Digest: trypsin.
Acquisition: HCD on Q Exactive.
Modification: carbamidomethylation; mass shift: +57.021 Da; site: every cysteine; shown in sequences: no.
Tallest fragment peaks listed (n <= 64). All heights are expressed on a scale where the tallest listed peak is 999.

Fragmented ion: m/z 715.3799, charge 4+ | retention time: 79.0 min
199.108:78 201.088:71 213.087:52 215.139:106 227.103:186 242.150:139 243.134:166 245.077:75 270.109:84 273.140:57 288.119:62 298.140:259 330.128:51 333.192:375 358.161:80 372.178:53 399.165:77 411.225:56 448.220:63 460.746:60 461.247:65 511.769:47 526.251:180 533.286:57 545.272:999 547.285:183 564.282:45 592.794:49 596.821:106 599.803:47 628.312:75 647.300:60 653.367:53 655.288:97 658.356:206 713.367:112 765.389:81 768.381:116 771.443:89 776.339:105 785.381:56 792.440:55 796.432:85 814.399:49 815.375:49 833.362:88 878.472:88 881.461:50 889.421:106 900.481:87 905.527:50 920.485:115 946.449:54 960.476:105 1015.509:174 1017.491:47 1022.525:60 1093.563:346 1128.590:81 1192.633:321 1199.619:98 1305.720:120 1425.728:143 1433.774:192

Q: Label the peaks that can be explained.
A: 333.192 -> y2 | 448.220 -> y3 | 545.272 -> y4 | 273.140 -> y4²⁺ | 658.356 -> y5 | 771.443 -> y6 | 900.481 -> y7 | 1015.509 -> y8 | 1128.590 -> y9 | 1199.619 -> y10 | 1425.728 -> y12 | 713.367 -> y12²⁺ | 288.119 -> b3 | 765.389 -> b8 | 878.472 -> b9 | 1022.525 -> b11 | 511.769 -> b11²⁺ | 1093.563 -> b12 | 547.285 -> b12²⁺ | 1192.633 -> b13 | 596.821 -> b13²⁺ | 1305.720 -> b14 | 653.367 -> b14²⁺ | 1433.774 -> b15 | 270.109 -> b3-H2O | 199.108 -> internal PE-CO | 201.088 -> internal EA | 213.087 -> internal PD | 215.139 -> internal EI-CO | 227.103 -> internal PE | 242.150 -> internal IQ | 243.134 -> internal EI | 245.077 -> internal DE | 298.140 -> internal PEA | 358.161 -> internal LDE | 399.165 -> internal PDW | 411.225 -> internal PEAL | 526.251 -> internal PEALD

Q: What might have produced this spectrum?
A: ASEIGGHILSGAVIQPEALDELIPDWK
Est. probability: 99%

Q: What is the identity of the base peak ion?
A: You are looking at y4 at m/z 545.272, which corresponds to the last 4 residues (PDWK), charge 1+.